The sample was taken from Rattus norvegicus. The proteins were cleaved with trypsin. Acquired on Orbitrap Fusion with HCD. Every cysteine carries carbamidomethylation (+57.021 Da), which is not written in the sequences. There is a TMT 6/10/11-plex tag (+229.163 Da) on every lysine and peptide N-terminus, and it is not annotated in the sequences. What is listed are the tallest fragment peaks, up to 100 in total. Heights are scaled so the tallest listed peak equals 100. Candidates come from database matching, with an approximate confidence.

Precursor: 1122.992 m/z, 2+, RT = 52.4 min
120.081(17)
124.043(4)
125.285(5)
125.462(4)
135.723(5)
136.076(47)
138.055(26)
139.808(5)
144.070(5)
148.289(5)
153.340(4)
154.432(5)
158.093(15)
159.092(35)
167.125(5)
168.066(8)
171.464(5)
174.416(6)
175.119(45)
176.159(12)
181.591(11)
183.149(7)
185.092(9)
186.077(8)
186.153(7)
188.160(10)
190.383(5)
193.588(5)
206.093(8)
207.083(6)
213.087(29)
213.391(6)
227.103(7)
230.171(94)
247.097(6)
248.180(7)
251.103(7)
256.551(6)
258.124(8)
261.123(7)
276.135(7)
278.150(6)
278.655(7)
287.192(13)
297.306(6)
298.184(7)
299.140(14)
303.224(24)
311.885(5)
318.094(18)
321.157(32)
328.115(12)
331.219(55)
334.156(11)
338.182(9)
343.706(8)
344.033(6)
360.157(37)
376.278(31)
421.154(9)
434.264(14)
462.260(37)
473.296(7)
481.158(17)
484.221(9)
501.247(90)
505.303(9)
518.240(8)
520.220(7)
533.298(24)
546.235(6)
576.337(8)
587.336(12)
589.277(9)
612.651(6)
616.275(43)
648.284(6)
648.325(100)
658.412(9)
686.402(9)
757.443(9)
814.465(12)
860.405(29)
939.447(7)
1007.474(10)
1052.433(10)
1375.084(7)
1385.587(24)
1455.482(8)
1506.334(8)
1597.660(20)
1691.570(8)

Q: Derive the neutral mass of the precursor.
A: 2243.969 Da, the result of (m/z minus 1.00728) times 2.

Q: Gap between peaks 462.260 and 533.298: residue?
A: The two peaks differ by 71.038; this matches alanine (A), residue mass 71.037.

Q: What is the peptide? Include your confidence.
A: TMADPDFWAYSDDYYR, probability 99%

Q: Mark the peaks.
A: {"120.08": "imm. F", "136.08": "imm. Y", "158.09": "y1-NH3", "159.09": "imm. W", "175.12": "y1", "185.09": "internal DP-CO", "213.09": "internal DP", "230.17": "tag ion", "251.10": "internal YS", "258.12": "internal WA", "303.22": "a1", "318.09": "internal SDD", "321.16": "y2-NH3", "328.12": "internal DPD", "331.22": "b1", "334.16": "internal FW", "338.18": "y2", "360.16": "internal PDF", "434.26": "a2", "462.26": "b2", "481.16": "internal YSDD", "484.22": "y3-NH3", "501.25": "y3", "505.30": "a3", "520.22": "internal DFWA", "533.30": "b3", "546.24": "internal PDFW", "616.28": "y4", "648.33": "b4", "860.41": "b6", "1007.47": "b7", "1052.43": "y8", "1385.59": "y10", "1597.66": "y12"}

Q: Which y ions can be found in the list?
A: y1, y2, y3, y4, y8, y10 and y12.

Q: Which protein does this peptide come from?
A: RING-type E3 ubiquitin transferase (Pja1, A0A8I6AEG5), residues 334 to 349.